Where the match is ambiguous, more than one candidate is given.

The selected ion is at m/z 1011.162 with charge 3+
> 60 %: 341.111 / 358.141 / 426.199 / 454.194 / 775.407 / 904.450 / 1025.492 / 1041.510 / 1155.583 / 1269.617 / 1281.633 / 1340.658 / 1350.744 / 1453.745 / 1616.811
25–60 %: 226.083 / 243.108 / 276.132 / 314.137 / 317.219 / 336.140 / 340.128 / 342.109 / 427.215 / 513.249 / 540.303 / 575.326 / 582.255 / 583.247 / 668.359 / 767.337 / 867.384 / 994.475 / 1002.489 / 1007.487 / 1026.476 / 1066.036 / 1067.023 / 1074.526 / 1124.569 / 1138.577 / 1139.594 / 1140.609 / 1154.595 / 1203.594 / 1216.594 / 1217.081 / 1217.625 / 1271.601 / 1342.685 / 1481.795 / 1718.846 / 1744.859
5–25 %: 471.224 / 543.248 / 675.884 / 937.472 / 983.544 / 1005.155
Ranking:
1) QNDLEANVQFQQYLADLHEAETWIR (0.99)
Mods: none; Molecular formula: C134H199N37O44; Theoretical neutral mass: 3030.4472 Da; Observed mass: 3030.464 Da; Residues whose order the peaks leave open: Q1-N2, D3-L4, A6-V8, Q9-Q11, A20-E21, T22-R25
Interpreted peaks:
226.083: b2-17
243.108: b2
276.132: internal QF
340.128: b3-18
341.111: b3-17
454.194: b4-17
471.224: b4
575.326: y4
582.255: b5-18
767.337: b7-18
775.407: y6
867.384: b8-17
904.450: y7
1005.155: prec-18^3
1041.510: y8
1074.526: y17^2
1154.595: y9
1216.594: y20^2
1269.617: y10
1340.658: y11
1453.745: y12
1616.811: y13
1744.859: y14
Probably co-isolated: SPELIGAGDQGIMFGYATDETENYMPLTHHYATLLGK (4+), giving y3 317.219, b4 427.215, b5 540.303, b7 668.359, b11 1025.492, b12 1138.577, y10 1140.609, y12 1350.744, y13 1481.795

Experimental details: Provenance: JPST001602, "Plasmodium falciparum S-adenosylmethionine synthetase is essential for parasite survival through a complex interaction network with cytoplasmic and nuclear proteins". The sample: organism: Plasmodium falciparum; strain: NF54; extract: streptavidin pull-down of biotinylated proteins; method: nanoLC-MS/MS Orbitrap Exploris 480 DDA positive mode. Digestion was done with trypsin. MS2 fragmentation method: HCD.